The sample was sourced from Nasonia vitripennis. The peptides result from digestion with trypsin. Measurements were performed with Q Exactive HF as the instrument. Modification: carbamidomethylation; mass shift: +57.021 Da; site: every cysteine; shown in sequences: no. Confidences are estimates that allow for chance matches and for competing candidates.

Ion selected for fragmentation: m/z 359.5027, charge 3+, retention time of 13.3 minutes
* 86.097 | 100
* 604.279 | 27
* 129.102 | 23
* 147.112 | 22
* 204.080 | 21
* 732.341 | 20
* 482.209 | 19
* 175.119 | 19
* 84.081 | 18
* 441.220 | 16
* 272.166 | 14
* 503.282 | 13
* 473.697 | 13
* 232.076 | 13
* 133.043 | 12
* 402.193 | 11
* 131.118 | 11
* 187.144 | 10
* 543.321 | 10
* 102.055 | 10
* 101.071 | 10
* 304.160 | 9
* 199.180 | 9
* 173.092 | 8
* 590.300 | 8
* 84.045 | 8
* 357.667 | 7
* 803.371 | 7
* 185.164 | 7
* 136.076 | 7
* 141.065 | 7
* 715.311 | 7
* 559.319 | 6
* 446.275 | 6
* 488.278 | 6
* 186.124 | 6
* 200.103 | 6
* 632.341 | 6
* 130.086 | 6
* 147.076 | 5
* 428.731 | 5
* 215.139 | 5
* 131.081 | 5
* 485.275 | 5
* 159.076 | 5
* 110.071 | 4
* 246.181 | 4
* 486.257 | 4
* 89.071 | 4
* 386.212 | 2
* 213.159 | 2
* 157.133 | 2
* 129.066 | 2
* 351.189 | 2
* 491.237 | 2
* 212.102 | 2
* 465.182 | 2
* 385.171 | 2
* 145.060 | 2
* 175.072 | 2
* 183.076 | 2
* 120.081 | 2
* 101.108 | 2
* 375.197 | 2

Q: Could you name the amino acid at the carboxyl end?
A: That is arginine (R).

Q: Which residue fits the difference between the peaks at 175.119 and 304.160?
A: It works out to 129.041, which fits glutamate (E) (residue mass 129.043).

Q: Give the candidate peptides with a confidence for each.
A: ICAQYHER, probability 99%

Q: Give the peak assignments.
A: 84.045: immonium E-H2O | 86.097: immonium L/I | 101.071: immonium Q | 102.055: immonium E | 110.071: immonium H | 133.043: immonium C(cam) | 136.076: immonium Y | 175.119: y1 | 200.103: int(AQ) | 204.080: int(CA-CO) | 232.076: int(CA) | 304.160: y2 | 357.667: y5-H2O 2+ | 402.193: y6 2+ | 441.220: y3 | 473.697: y7-NH3 2+ | 482.209: y7 2+ | 604.279: y4 | 715.311: y5-NH3 | 732.341: y5 | 803.371: y6